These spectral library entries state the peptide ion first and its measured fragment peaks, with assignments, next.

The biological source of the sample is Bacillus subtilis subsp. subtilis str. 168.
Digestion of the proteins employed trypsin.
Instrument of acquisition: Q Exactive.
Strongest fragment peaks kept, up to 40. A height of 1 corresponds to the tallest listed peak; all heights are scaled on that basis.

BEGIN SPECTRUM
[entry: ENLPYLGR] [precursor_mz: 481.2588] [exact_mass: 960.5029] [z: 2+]
#|m/z|Relative intensity|annotation
1|102.056|0.05|a1+
2|104.017|0.03|
3|120.081|0.08|
4|129.102|0.06|
5|131.016|0.04|
6|136.076|0.03|imm Y
7|145.170|0.02|
8|150.988|0.24|
9|168.999|0.11|
10|175.119|0.08|y1+
11|181.061|0.04|
12|192.069|0.08|
13|199.071|0.05|
14|207.113|0.21|
15|209.054|0.03|
16|211.824|0.14|
17|216.099|0.05|a2+
18|223.009|0.06|
19|224.041|0.26|
20|226.082|0.31|b2-H2O+
21|232.141|0.10|y2+
22|233.128|0.15|internal-PY-CO
23|235.107|0.07|
24|240.036|0.11|
25|241.020|0.61|
26|244.093|0.33|b2+
27|261.123|0.07|internal-PY
28|294.147|0.07|
29|303.171|0.03|y5++
30|328.198|0.03|y3-NH3+
31|345.225|0.14|y3+
32|374.206|0.03|internal-LPY
33|408.223|0.03|y7-NH3++
34|440.168|0.02|
35|508.287|0.19|y4+
36|525.456|0.03|
37|605.341|1.00|y5+
38|718.425|0.05|y6+
39|728.930|0.02|
END SPECTRUM
Confidence: 0.99

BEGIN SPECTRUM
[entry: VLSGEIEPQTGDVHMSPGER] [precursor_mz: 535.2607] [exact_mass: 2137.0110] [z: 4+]
#|m/z|Relative intensity|annotation
1|102.056|0.39|imm E
2|110.072|0.38|imm H
3|115.088|0.24|
4|136.077|0.43|
5|145.061|0.14|internal-SG
6|173.130|0.34|internal-LS-CO
7|175.120|0.29|y1+
8|185.166|0.81|a2+
9|198.125|0.12|internal-PQ-CO
10|201.125|0.19|internal-LS
11|213.161|0.36|b2+
12|223.109|1.00|
13|226.120|0.43|internal-PQ
14|243.134|0.12|internal-EI
15|251.105|0.14|
16|274.105|0.58|internal-SGE
17|328.189|0.41|
18|368.177|0.15|internal-VHM
19|387.192|0.18|internal-LSGE
20|458.238|0.29|y4+
21|486.257|0.25|b5+
22|545.272|0.41|y5+
23|599.333|0.14|
24|610.375|0.18|
25|627.315|0.20|
26|628.318|0.36|
27|674.371|0.19|
28|676.313|0.33|y6+
29|741.399|0.12|
30|813.372|0.45|y7+
31|856.426|0.29|
32|912.440|0.19|y8+
33|912.450|0.14|
34|1185.540|0.55|y11+
35|1289.709|0.16|
36|1296.575|0.26|y12-NH3+
37|1353.700|0.36|
38|1375.621|0.13|
39|1392.640|0.37|y13-H2O+
40|1410.648|0.75|y13+
END SPECTRUM
Confidence: 0.99

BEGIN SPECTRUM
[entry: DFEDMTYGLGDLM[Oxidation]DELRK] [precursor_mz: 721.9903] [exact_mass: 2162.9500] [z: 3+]
#|m/z|Relative intensity|annotation
1|102.056|0.08|imm E
2|110.072|0.05|
3|120.081|0.21|imm F
4|129.102|0.05|y1-H2O+
5|136.076|0.24|imm Y
6|147.113|0.05|y1+
7|175.087|0.07|
8|175.119|0.09|
9|192.069|0.05|
10|199.072|0.04|
11|199.180|0.05|
12|201.123|0.06|
13|207.112|0.08|
14|224.041|0.04|
15|235.108|1.00|a2+
16|237.123|0.08|
17|245.077|0.04|internal-ED
18|263.104|0.32|b2+
19|348.190|0.04|
20|473.283|0.05|
21|497.091|0.05|
22|507.175|0.04|b4+
23|545.339|0.04|y4+
24|631.356|0.14|
25|631.824|0.10|y11++
26|632.334|0.08|
27|681.367|0.04|
28|702.391|0.20|
29|763.876|0.10|y13++
30|831.426|0.07|
31|918.453|0.08|
32|1028.535|0.05|y9-CH4SO+
33|1092.531|0.25|y9+
34|1198.662|0.04|
35|1205.611|0.04|y10+
36|1222.132|0.07|
37|1262.651|0.04|y11+
38|1425.700|0.15|y12+
39|1772.813|0.13|y15+
40|1901.856|0.08|y16+
END SPECTRUM
Confidence: 0.99